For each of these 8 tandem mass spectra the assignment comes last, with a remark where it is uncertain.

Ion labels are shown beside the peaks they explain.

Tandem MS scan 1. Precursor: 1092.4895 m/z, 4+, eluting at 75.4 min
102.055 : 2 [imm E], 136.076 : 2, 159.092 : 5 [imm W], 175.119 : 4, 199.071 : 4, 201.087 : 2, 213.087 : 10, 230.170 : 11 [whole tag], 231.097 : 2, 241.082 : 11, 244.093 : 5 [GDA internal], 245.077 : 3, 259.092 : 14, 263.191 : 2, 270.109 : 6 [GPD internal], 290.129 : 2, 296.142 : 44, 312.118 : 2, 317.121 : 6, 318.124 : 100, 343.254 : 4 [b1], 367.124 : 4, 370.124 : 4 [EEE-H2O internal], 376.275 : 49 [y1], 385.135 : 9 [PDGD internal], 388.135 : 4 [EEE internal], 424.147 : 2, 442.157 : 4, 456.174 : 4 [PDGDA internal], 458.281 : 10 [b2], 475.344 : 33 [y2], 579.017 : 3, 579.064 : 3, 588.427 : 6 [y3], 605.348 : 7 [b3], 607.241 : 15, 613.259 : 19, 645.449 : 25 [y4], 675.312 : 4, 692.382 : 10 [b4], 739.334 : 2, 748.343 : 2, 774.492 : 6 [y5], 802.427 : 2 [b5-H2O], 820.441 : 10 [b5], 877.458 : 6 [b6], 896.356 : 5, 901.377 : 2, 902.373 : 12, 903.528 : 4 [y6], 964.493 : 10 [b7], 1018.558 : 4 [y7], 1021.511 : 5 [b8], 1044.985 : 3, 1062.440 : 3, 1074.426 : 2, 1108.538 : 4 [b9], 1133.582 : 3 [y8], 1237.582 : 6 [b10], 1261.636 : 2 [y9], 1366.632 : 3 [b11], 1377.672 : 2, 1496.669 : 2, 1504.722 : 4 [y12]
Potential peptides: {"[+229.1629]-IDFSQGSGSEEEEAAGPDGDAPDWGGAGADQDDEEGLVK[+229.1629] with an M+1 precursor": "98%"}
Molecular formula: C177[13C]8H275N45[15N]2O75
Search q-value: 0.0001
Species: Mus musculus

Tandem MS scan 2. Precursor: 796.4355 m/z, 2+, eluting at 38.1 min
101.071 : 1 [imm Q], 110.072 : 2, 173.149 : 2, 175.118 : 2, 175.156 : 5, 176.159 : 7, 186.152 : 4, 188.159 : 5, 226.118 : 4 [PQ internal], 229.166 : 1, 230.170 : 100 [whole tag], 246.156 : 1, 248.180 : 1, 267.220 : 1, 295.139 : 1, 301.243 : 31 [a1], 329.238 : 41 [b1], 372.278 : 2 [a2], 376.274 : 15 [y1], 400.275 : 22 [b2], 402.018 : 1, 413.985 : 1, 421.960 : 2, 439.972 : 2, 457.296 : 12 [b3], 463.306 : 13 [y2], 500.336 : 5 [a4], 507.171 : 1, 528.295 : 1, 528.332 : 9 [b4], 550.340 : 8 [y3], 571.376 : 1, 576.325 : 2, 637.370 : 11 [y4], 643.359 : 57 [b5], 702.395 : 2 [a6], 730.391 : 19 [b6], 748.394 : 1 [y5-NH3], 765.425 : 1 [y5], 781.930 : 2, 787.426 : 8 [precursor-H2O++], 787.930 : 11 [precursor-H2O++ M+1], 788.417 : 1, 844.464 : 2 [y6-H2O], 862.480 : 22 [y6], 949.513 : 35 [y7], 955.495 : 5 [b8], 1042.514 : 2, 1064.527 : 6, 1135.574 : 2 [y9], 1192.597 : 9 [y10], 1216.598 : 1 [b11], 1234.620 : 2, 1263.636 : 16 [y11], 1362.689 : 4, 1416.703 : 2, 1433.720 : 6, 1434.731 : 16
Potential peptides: {"[+229.1629]-VAGADSPQSSSK[+229.1629]": "99%"}
Molecular formula: C61[13C]8H116N16[15N]2O24
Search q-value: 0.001
Species: Mus musculus
Specificity: one end was not made by the enzyme

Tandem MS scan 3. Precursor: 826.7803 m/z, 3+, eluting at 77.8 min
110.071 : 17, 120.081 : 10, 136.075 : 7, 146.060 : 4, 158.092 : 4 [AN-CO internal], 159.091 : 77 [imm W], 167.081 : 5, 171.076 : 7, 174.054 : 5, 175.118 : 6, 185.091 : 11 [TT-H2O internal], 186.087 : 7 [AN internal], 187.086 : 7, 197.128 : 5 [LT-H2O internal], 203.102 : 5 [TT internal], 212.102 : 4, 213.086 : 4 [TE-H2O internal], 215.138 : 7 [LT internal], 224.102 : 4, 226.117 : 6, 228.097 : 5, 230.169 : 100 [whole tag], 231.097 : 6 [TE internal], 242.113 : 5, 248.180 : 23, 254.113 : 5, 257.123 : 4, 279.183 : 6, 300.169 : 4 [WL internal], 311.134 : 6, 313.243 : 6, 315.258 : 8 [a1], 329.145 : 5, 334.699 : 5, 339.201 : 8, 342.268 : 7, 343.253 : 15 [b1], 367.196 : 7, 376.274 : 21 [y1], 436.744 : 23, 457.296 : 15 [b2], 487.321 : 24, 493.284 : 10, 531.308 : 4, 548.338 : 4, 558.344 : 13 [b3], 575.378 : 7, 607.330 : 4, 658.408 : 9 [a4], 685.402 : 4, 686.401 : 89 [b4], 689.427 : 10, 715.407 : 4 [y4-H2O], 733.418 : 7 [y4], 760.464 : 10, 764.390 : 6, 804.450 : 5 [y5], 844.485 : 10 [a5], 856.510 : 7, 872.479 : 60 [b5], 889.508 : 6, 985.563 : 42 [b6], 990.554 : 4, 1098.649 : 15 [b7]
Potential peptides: {"[+229.1629]-INTQWLLTSGTTEANGWK[+229.1629]": "75%"}

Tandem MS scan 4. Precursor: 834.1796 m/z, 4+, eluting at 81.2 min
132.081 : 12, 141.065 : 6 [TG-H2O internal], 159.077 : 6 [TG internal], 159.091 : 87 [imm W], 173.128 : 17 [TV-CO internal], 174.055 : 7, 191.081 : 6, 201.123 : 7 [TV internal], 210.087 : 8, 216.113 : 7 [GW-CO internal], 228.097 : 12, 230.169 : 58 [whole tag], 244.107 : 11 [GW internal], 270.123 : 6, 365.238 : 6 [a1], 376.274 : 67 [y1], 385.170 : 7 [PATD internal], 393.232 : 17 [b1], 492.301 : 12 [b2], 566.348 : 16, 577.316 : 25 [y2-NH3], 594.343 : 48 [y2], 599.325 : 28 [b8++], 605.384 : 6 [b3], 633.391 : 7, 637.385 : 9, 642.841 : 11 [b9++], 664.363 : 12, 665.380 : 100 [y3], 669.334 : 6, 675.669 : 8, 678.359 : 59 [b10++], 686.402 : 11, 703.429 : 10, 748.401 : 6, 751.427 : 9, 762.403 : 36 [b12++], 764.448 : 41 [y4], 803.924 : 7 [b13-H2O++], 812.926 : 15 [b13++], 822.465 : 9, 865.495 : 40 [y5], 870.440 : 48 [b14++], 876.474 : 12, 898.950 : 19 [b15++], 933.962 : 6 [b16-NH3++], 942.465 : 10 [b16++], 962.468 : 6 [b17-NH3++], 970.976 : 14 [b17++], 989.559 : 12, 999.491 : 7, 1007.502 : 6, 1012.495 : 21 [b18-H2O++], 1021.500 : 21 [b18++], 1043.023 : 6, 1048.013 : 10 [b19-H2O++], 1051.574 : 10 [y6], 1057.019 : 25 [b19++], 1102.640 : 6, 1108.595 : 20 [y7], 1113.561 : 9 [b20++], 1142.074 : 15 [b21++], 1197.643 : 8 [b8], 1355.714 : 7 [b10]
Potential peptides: {"[+229.1629]-YVLTGRYDSAPATDGSGTALGWTVAW[+31.9898]K[+229.1629]": "90%"}
Molecular formula: C145[13C]8H231N35[15N]2O46
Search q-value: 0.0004
Species: Streptomyces avidinii

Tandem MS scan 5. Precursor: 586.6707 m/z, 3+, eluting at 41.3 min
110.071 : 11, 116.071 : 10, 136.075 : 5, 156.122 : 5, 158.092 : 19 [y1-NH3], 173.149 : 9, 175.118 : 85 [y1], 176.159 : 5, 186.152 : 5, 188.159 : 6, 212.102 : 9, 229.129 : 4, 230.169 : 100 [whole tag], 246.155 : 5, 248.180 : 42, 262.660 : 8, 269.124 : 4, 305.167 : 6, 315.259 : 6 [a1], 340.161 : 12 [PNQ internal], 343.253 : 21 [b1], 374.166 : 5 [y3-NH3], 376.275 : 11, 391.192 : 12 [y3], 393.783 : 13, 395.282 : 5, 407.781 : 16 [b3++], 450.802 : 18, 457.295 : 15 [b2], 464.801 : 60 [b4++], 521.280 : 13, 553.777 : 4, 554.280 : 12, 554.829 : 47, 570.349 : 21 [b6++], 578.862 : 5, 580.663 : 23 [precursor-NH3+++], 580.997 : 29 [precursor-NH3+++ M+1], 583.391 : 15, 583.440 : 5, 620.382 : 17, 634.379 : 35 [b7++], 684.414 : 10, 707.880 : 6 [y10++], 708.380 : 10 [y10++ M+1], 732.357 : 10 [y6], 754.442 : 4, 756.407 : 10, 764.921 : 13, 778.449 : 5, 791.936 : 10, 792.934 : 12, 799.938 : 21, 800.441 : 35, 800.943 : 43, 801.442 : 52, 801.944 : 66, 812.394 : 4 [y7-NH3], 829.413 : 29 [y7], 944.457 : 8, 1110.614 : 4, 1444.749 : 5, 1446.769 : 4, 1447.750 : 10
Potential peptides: {"[+229.1629]-LNK[+229.1629]NPNQVSER with an M+1 precursor": "99%"}
Molecular formula: C69[13C]8H131N21[15N]2O23
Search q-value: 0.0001
Species: Mus musculus

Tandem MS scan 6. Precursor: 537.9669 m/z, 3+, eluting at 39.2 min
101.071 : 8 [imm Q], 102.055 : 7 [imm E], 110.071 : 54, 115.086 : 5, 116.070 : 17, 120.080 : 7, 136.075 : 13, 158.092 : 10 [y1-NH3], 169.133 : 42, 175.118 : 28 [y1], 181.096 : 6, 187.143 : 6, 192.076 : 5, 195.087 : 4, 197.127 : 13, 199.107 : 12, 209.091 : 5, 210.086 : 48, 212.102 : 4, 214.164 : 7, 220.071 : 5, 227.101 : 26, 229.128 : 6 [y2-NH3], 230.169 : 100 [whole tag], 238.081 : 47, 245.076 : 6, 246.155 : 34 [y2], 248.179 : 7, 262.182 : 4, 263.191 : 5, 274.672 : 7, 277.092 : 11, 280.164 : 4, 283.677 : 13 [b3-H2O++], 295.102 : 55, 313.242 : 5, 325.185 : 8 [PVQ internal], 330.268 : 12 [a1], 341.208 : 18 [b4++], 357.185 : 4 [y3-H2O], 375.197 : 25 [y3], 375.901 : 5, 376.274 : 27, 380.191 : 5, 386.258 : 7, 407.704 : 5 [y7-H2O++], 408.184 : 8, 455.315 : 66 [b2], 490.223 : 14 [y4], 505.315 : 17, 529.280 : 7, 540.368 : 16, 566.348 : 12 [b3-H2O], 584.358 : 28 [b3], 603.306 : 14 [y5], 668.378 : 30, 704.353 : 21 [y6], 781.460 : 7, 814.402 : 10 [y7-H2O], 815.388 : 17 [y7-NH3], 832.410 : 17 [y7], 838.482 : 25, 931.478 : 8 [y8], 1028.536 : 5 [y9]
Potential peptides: {"K[+229.1629]PEPVQTLDEAR": "98%"}
Molecular formula: C67[13C]4H119N18[15N]O23
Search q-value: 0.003
Species: Mus musculus

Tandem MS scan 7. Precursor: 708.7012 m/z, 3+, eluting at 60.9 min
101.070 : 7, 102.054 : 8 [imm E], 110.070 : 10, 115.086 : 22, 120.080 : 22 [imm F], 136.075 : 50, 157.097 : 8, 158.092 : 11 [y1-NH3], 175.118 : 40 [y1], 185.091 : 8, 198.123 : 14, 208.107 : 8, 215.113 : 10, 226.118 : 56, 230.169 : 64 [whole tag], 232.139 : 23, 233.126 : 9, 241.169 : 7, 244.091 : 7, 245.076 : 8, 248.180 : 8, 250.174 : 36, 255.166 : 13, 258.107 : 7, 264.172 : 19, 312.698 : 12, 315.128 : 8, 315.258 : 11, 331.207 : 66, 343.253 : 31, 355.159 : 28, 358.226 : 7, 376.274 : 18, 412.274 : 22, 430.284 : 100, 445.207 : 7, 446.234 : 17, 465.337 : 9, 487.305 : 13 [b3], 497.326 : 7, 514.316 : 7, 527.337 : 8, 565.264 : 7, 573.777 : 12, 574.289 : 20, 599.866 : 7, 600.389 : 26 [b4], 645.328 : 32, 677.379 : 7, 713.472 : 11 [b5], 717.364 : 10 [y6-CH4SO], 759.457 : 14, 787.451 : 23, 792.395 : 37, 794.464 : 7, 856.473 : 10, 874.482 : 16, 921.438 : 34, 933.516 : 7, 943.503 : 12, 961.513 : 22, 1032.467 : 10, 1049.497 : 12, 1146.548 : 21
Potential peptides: {"[+229.1629]-SAVLLADEATAAPM[+15.9949]FTNR with an M+1 precursor": "20%", "[+229.1629]-SAVLLADEATAAPM[+15.9949]FTN[+0.9840]R": "5%"}
Deamidation and a 13C precursor both add about 1 Da.

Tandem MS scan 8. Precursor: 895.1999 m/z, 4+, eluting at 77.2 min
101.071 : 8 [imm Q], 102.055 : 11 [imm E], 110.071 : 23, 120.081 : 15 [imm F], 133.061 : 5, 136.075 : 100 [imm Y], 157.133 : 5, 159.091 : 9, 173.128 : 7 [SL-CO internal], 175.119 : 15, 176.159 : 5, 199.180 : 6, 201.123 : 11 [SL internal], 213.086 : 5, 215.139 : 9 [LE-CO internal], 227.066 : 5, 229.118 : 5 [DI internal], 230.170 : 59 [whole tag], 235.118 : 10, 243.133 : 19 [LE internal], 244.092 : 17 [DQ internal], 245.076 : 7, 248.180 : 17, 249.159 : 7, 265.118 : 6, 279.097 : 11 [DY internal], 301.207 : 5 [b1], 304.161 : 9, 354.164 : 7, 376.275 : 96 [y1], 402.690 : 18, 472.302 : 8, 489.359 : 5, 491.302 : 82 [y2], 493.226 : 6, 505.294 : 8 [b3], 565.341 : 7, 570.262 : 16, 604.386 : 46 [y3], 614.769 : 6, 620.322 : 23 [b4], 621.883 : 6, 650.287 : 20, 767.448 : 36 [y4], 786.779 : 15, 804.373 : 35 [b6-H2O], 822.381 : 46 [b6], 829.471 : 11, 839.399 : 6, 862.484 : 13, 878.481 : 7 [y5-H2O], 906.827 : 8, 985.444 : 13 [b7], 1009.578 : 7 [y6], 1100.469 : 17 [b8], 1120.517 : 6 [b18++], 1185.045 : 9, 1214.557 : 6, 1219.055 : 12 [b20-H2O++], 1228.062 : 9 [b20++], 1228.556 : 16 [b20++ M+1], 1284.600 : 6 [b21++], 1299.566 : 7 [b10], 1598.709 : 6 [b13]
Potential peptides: {"[+229.1629]-AGFDSDYDQALADIRENEQSLLEYLDK[+229.1629] with an M+1 precursor": "98%"}
Molecular formula: C151[13C]8H244N36[15N]2O55
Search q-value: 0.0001
Species: Mus musculus

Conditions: Biological source: Mus musculus. Recorded for this sample: material: CD4+ T cell blasts; extract: streptavidin affinity purification; mixed: p110δ-AviTag vs control pull-down, unstimulated vs TCR-stimulated. The proteins were cleaved with trypsin. The measurements used Q Exactive Plus as the mass spectrometer and HCD for fragmentation.